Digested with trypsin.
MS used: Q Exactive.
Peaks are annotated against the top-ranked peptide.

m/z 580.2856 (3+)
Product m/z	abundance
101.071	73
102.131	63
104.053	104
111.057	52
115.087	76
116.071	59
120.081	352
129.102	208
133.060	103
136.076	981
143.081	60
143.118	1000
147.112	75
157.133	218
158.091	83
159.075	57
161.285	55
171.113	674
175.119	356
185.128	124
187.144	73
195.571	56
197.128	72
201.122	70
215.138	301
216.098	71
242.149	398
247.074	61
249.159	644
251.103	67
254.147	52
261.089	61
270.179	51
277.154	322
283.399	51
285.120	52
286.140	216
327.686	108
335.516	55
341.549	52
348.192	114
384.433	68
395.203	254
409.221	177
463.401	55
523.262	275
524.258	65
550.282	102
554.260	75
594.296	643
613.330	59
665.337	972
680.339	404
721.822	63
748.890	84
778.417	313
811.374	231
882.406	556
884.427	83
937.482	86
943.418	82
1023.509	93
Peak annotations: 175.119 (y1); 395.203 (y3); 523.262 (y4); 594.296 (y5); 665.337 (y6); 778.417 (y7); 1023.509 (y10); 171.113 (b2); 242.149 (b3); 158.091 (y1-NH3); 943.418 (b10-H2O); 143.118 (a2); 115.087 (int AA-CO); 143.081 (int AA); 157.133 (int IA-CO); 159.075 (int GT); 185.128 (int IA); 187.144 (int TI-CO); 197.128 (int TI-H2O); 215.138 (int TI); 247.074 (int DM); 261.089 (int ME); 270.179 (int VAV); 286.140 (int AVD); 101.071 (immonium Q); 104.053 (immonium M); 136.076 (immonium Y)
Call: AVAVDMESGTIAAQGYR
How sure: 0.99
Molecular formula: C73H119N21O26S | Monoisotopic mass: 1737.8356 Da | Error: -0.4 ppm | Bond coverage: 9 of 16 | Neutral mass: 1737.835 Da | Order not shown by the fragments: A1-V2, V4-E7, S8-T10, G15-Y16